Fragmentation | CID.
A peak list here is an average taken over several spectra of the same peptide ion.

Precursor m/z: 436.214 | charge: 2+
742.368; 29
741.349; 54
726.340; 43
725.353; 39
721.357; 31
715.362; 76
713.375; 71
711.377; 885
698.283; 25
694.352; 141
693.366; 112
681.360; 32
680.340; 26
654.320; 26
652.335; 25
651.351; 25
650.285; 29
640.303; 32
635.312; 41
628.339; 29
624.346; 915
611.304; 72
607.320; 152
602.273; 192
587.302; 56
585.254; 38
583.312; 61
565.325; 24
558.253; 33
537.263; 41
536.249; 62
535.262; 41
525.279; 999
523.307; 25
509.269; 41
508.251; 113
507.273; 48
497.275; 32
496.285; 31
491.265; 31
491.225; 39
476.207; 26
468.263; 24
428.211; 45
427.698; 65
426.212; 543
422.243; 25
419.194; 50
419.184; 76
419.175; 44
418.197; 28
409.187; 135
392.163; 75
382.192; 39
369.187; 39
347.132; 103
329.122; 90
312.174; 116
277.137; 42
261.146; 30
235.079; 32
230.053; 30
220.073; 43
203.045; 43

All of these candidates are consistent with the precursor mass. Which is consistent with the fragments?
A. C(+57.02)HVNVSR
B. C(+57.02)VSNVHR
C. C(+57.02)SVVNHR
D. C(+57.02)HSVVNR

Result: C, C(+57.02)SVVNHR.

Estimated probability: 99%
Peak labels: 312.174 = y2, 426.212 = y3, 525.279 = y4, 624.346 = y5, 711.377 = y6, 347.132 = b3, 409.187 = y3-NH3, 507.273 = y4-H2O, 508.251 = y4-NH3, 607.320 = y5-NH3, 693.366 = y6-H2O, 694.352 = y6-NH3, 230.053 = b2-H2O, 329.122 = b3-H2O, 220.073 = a2